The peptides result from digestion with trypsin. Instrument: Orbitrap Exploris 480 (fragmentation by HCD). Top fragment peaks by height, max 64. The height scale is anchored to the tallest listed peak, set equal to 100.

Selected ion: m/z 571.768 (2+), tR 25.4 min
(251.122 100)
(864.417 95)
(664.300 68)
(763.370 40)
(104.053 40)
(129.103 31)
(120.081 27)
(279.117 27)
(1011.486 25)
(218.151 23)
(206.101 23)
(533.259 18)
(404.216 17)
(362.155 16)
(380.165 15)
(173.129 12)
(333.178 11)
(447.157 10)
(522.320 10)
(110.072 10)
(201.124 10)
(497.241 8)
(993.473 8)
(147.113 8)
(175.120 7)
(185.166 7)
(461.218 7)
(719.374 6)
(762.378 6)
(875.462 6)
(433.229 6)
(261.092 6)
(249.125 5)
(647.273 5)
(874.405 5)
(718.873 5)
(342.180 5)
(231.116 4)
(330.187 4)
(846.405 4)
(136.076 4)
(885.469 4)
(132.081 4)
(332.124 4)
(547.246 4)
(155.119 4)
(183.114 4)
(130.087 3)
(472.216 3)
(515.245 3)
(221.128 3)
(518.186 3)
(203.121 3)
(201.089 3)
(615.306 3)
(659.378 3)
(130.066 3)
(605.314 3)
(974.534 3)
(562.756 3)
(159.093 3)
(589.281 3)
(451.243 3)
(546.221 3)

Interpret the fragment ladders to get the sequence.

The 2+ precursor at m/z 571.768 corresponds to a neutral mass of 1141.521 Da.

Take water plus a proton (19.018) as the start and read the y series from the C-terminus:
y1 147.113: +128.095 = K
y2 218.151: +71.038 = A
y3 333.178: +115.027 = D
y4 404.216: +71.038 = A
y5 533.259: +129.043 = E
y6 664.300: +131.041 = M
y7 763.370: +99.070 = V
y8 864.417: +101.047 = T
y9 1011.486: +147.069 = F
Last y -> MH+ (whole peptide): 131.04 = M

Series: b; read from: N-terminus; start: a proton (1.007):
b2 279.117: +278.110 = maybe D + Y, or F + M; order not shown
b3 380.165: +101.048 = T

MFTVMEADAK matches; calculated mass 1141.515 Da.

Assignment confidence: 0.99
Ions assigned:
| m/z | ion |
|---|---|
| 104.053 | Imm-M |
| 120.081 | Imm-F |
| 129.103 | y1-H2O |
| 130.087 | y1-NH3 |
| 147.113 | y1 |
| 201.089 | internal EA |
| 201.124 | y2-NH3 |
| 203.121 | internal VM-CO |
| 218.151 | y2 |
| 221.128 | internal FT-CO |
| 231.116 | internal VM |
| 249.125 | internal FT |
| 251.122 | a2 |
| 261.092 | internal ME |
| 279.117 | b2 |
| 333.178 | y3 |
| 362.155 | b3-H2O |
| 380.165 | b3 |
| 404.216 | y4 |
| 447.157 | internal MEAD |
| 497.241 | y9-H2O++ |
| 515.245 | y5-H2O |
| 533.259 | y5 |
| 647.273 | y6-NH3 |
| 664.300 | y6 |
| 763.370 | y7 |
| 846.405 | y8-H2O |
| 864.417 | y8 |
| 993.473 | y9-H2O |
| 1011.486 | y9 |